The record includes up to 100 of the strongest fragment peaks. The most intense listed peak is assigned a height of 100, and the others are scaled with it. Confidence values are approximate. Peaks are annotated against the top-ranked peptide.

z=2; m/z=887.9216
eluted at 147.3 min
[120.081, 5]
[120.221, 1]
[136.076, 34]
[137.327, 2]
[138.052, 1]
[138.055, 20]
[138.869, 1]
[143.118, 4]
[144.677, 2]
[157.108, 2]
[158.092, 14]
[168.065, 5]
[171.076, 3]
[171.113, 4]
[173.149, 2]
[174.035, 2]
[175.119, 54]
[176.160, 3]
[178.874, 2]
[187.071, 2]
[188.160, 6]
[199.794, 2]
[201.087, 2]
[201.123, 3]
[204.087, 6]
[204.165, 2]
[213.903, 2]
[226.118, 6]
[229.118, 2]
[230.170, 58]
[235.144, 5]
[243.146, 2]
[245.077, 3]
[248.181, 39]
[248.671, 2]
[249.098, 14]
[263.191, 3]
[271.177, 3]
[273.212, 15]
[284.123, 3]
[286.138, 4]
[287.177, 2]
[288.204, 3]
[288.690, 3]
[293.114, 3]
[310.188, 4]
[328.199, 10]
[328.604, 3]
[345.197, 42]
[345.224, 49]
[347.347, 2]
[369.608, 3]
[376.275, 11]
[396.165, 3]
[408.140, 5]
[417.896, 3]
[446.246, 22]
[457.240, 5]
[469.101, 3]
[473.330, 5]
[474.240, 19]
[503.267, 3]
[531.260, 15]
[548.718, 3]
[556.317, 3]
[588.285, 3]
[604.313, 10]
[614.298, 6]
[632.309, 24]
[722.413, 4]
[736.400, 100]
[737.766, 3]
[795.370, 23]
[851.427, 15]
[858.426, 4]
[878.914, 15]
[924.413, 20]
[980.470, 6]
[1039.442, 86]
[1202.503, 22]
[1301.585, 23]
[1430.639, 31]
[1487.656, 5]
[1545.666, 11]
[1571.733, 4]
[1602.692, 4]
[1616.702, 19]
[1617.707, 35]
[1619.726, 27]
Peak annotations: 736.400 (y6) | 1039.442 (b7) | 230.170 (cleaved tag) | 175.119 (y1) | 345.224 (y3) | 345.197 (b1) | 136.076 (immonium Y) | 632.309 (b4) | 795.370 (b5) | 1301.585 (b9) | 1202.503 (b8) | 446.246 (a2) | 924.413 (b6) | 474.240 (b2) | 878.914 (precursor-18(2+)) | 851.427 (y7) | 531.260 (b3) | 158.092 (y1-17) | 328.199 (y3-17) | 604.313 (a4) | 980.470 (y8) | 614.298 (b4-18) | 457.240 (y4-17) | 408.140 (int. YED) | 143.118 (int. GL-28) | 171.113 (int. GL) | 286.138 (int. VEG) | 503.267 (a3) | 271.177 (y2-17) | 245.077 (int. ED) | 201.123 (int. VE-28) | 293.114 (int. YE) | 288.204 (y2) | 229.118 (int. VE) | 187.071 (int. Q(deam)G) | 157.108 (y1-18)
Proposed peptide: (tmt)-DQ(deam)GTYEDYVEGLR
Conf.: very high, 99%
Modifications: a TMT 6/10/11-plex tag on the N-terminus and deamidation on Q2
Calculated monoisotopic mass: 1773.8260 Da
Error: +1.5 ppm
Share of listed intensity explained: 67%
Backbone bonds with an ion: 12 of 12
Protein's organism: Homo sapiens
Measured neutral mass: 1773.829 Da

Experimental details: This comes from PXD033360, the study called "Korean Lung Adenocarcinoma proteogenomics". Species of origin: Homo sapiens. Sample details: material: lung tissue; clinical group: never-smoker lung adenocarcinoma without EGFR or ALK alteration; extract: tryptic peptides, high-pH reversed-phase fraction, global proteome; fraction: 23. Digestion enzyme: trypsin. The fragmentation method was HCD, and the measurements were made on Q Exactive.